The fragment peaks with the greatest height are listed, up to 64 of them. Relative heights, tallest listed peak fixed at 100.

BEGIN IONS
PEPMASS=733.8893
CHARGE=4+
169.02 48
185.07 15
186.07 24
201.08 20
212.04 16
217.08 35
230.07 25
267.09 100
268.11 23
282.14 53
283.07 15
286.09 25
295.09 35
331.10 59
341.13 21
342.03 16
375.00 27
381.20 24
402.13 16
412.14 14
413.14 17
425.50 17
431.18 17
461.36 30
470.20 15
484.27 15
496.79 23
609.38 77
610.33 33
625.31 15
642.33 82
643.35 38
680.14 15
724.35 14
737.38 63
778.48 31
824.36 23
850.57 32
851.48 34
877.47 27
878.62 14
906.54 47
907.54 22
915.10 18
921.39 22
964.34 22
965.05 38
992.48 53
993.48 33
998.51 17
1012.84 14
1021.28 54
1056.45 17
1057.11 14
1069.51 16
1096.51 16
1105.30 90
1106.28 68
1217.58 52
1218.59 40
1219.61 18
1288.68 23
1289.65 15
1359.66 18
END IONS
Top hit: FFTDNVPALVQGFHAAPQDVK[Label:13C(6)15N(2)]PNYLK[Label:13C(6)15N(2)]
Match probability: 0.99
PTMs: a heavy SILAC label on K21 and a heavy SILAC label on K26; Molecular formula: C125[13C]12H202N30[15N]4O37; Monoisotopic mass: 2931.5254 Da; Explained intensity: 51%; Bond coverage: 15 of 25; Protein: MMS19 nucleotide excision repair protein homolog (MMS19, Q96T76); Order not fixed by the main ion series: T3-V6, Q11-H14, P17-Q18, P22-N23, L25-K26
Identified fragments: 267.09 a2; 1105.30 y20^2+; 642.33 y5; 609.38 y10^2+; 737.38 y20^3+; 1021.28 y18^2+; 992.48 y8; 1217.58 y10; 1218.59 y10 isotope; 643.35 y5 isotope; 295.09 b2; 993.48 y8 isotope; 778.48 y6; 877.47 y7; 496.79 y8^2+; 1288.68 y11; 268.11 y2; 964.34 y17^2+; 915.10 y16^2+; 1359.66 y12; 431.18 y3; 413.14 y3-18; 1056.45 y19^2+; 1069.51 b20-17^2+ or b20-18^2+; 625.31 b5 or y5-17; 724.35 b6; 878.62 y7 isotope

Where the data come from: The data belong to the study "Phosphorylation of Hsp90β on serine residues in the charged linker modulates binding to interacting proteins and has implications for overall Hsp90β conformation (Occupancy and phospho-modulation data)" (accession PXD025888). The sample under study is from Homo sapiens. Instrument | Orbitrap Fusion. The fragment scans are low resolution (about ±0.5 m/z).